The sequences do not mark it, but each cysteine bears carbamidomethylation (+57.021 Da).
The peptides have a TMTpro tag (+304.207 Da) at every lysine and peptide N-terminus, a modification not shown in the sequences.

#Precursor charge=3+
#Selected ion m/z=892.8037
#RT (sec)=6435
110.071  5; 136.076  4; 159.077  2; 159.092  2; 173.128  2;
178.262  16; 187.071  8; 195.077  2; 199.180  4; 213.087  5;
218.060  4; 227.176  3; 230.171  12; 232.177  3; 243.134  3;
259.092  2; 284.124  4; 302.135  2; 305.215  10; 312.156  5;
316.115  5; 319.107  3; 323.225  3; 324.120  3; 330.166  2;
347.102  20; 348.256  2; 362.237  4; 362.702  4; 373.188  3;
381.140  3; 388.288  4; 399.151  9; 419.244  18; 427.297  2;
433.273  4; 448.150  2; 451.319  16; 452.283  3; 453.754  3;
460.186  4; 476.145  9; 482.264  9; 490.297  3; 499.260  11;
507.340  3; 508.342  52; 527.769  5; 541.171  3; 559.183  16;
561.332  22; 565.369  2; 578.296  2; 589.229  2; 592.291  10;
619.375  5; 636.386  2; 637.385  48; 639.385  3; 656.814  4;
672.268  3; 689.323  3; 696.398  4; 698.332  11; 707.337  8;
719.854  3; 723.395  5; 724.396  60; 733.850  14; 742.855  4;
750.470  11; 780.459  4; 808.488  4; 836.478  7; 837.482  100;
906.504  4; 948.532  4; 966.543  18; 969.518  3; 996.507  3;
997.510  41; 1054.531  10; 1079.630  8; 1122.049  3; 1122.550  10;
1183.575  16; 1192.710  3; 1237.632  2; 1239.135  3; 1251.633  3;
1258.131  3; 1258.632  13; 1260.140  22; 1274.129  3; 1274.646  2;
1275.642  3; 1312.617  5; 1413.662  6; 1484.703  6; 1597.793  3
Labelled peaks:
m/z 451.32: y1 +K
m/z 508.34: y2 +G
m/z 637.39: y3 +E
m/z 750.47: y4 +I
m/z 966.54: y6 +ES
m/z 1079.63: y7 +I
m/z 1192.71: y8 +L
m/z 362.24: b1 +G
m/z 433.27: b2 +A
m/z 490.30: b3 +G
m/z 561.33: b4 +A
m/z 724.40: b5 +Y
m/z 837.48: b6 +I
m/z 997.51: b7 +C
m/z 1054.53: b8 +G
m/z 1183.58: b9 +E
m/z 1312.62: b10 +E
m/z 1413.66: b11 +T
m/z 1484.70: b12 +A
m/z 1597.79: b13 +L
m/z 619.38: y3-H2O
m/z 948.53: y6-H2O
m/z 696.40: a5
m/z 969.52: a7
m/z 159.08: internal GE-CO
m/z 187.07: internal GE
m/z 199.18: internal LI-CO
m/z 218.06: internal CG
m/z 227.18: internal LI
m/z 243.13: internal IE
m/z 259.09: internal EE
m/z 284.12: internal ETA-H2O
m/z 302.14: internal ETA
m/z 312.16: internal IES-H2O
m/z 316.12: internal GEE
m/z 330.17: internal IES
m/z 347.10: internal CGE
m/z 460.19: internal ICGE
m/z 476.15: internal CGEE
m/z 136.08: immonium Y
m/z 305.22: whole tag
Top candidate: GAGAYICGEETALIESIEGK
How sure: very likely, 90%
Runners-up: none found
PTMs: only the fixed ones | Formula: C104[13C]14H192N24[15N]4O39S | Mass error: -3.0 ppm | Explained intensity: 63% | Source protein: NADH dehydrogenase [ubiquinone] flavoprotein 1, mitochondrial (Ndufv1, Q91YT0) | Position in protein: 200-219 | Species: Mus musculus | Residues the ladder does not order: E15-S16

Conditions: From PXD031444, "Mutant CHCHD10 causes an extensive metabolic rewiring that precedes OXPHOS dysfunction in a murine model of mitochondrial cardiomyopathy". The origin of the sample is Mus musculus. Proteins were subjected to digestion with trypsin. How were the spectra acquired? On Orbitrap Fusion Lumos, using HCD.